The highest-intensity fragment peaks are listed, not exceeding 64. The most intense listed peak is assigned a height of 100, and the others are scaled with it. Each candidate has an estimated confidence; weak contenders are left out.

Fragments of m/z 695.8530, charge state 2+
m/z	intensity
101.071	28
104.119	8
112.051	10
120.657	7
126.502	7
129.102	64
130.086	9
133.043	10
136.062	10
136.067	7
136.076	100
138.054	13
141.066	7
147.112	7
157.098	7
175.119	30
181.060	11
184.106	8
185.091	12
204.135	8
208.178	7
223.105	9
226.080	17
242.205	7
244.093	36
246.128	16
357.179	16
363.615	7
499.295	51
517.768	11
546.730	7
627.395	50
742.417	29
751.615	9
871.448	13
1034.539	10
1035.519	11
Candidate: QDLYEDKPVQR, very strong
Mods: none; Molecular formula: C60H95N17O21; Theoretical neutral mass: 1389.6888 Da; Explained intensity: 57%; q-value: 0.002; Organism: Trypanosoma brucei; Observed mass: 1389.691 Da
What each peak is: a1 at 101.071; Imm-Y at 136.076; y1 at 175.119; b2-H2O at 226.080; b2 at 244.093; b3 at 357.179; y4 at 499.295; y8++ at 517.768; y5 at 627.395; y6 at 742.417; y8 at 1034.539

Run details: The sample is from Trypanosoma brucei. Parasites incubated 2 h in serum-free Creek's Minimal Medium; supernatant acetone-precipitated, short SDS-PAGE, in-gel trypsin digestion; nano-HPLC (Acclaim PepMap 50 cm) on Q Exactive, 90 min gradient, MASCOT search. Experimental condition: material: culture supernatant (released proteins); medium: Creek's Minimal Medium without serum; time: stumpy form; extract: acetone-precipitated protein, in-gel trypsin digest. Protein cleavage by trypsin. Analysis was carried out on Q Exactive.